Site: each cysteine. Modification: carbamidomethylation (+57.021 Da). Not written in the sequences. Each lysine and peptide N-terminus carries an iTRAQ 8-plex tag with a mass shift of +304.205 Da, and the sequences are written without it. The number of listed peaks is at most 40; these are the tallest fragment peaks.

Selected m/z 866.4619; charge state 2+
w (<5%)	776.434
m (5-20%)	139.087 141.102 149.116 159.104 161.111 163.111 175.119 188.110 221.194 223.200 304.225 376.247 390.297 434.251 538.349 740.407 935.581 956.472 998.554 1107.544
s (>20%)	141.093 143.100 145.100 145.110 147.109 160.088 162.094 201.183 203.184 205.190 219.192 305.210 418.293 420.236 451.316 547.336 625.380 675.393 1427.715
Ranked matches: {"LEQTSEDSSK": "99%"}
Modified residues: only the fixed ones | Elemental formula: C58[13C]14H122N18[15N]2O28 | Theoretical neutral mass: 1730.9148 Da | Bond coverage: 8 of 9 | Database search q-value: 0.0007 | From protein: 5'-nucleotidase (NT5E, P21589) | Position in protein: 41-50 | Residues the ladder does not order: S5-E6
Marked peaks:
b1	418.293
b2	547.336
y3	625.380
intact tag	305.210
y1	451.316
b3	675.393
b7	1107.544
a1	390.297
y4	740.407
y2	538.349
y6	956.472
b4	776.434

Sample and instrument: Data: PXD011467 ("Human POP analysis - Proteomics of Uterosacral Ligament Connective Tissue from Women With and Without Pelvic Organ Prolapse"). Biological source: Homo sapiens. Experimental condition: material: uterosacral ligament connective tissue. The protein sample was treated with trypsin for digestion. The instrument in this experiment was Q Exactive.